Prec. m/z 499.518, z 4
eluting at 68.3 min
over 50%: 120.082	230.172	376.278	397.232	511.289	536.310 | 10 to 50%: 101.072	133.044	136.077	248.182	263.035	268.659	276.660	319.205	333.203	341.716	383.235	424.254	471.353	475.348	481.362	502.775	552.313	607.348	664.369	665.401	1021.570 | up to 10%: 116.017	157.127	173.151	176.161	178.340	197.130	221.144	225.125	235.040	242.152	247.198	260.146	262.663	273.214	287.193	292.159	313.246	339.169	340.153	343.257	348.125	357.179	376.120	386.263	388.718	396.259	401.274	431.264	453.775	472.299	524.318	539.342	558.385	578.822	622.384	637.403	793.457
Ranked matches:
  (+229.16)-GHQLQLDYFGAC(+57.02)K(+229.16) | very high, 99%
PTMs: a TMT 6/10/11-plex tag on the N-terminus, carbamidomethylation on C12 and a TMT 6/10/11-plex tag on K13
Bonds covered: 11 of 12
What each peak is: 230.172 [tag ion] | 511.289 [b7++] | 376.278 [y1+] | 120.082 [imm(F)] | 397.232 [b5++] | 536.310 [y2+] | 276.660 [b3++] | 136.077 [imm(Y)] | 665.401 [b4+] | 552.313 [b3+] | 424.254 [b2+] | 333.203 [b4++] | 664.369 [y4+] | 268.659 [y2++] | 1021.570 [b7+] | 502.775 [b7-NH3++] | 101.072 [imm(Q)] | 133.044 [imm(C(cam))] | 607.348 [y3+] | 793.457 [b5+] | 453.775 [b6++] | 357.179 [int(QLD)] | 242.152 [int(QL)] | 260.146 [y2-NH3++] | 637.403 [a4+] | 388.718 [b5-NH3++] | 524.318 [a3+] | 396.259 [a2+] | 287.193 [b1+]

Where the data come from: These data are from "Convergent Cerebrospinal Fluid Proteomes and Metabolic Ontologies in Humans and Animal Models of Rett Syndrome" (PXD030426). The study's record names Homo sapiens and Rattus norvegicus. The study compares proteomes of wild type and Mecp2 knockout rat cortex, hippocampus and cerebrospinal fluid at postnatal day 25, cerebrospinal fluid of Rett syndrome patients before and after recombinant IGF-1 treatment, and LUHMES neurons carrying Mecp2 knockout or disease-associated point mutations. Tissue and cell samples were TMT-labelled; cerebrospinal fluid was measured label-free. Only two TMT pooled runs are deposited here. The sample was digested using trypsin. Instrument = Orbitrap Fusion Lumos; fragmentation = HCD.